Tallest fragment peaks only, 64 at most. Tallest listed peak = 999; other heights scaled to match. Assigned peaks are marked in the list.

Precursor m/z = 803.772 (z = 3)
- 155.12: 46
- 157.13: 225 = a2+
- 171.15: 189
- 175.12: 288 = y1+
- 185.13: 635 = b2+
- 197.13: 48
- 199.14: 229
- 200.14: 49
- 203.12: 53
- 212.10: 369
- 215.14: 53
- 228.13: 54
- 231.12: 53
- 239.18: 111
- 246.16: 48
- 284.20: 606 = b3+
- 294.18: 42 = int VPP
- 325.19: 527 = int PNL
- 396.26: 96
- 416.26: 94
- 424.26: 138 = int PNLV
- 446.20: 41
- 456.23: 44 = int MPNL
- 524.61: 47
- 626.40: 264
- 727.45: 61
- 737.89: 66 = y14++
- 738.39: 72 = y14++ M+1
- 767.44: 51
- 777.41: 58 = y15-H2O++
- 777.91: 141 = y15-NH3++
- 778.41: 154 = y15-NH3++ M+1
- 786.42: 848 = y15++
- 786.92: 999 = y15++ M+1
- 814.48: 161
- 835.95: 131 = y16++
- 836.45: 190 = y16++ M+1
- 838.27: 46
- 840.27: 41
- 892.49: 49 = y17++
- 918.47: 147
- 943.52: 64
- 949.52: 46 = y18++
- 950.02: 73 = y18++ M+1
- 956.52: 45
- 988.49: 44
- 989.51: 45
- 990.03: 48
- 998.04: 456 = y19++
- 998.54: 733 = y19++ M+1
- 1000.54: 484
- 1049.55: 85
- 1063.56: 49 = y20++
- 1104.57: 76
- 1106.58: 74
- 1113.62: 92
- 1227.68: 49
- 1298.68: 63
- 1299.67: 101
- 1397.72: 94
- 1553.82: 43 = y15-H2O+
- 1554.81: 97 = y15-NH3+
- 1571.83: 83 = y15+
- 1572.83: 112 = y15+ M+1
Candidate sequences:
  AIVMPNLVPPVVTGAQAAAYRDR [fairly high, 90%]
Modified residues: none
Molecular formula: C107H177N31O30S
Matched intensity: 65%
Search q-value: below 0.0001
Organism: Ruegeria pomeroyi

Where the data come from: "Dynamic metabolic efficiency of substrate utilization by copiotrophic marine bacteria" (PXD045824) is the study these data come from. Species in the dataset: Alteromonas macleodii and Ruegeria pomeroyi DSS-3. Experimental condition: strain: DSS-3; material: cells; medium: glucose + acetate. Enzyme used for proteolysis: trypsin. Mass spectrometer used: Orbitrap Fusion.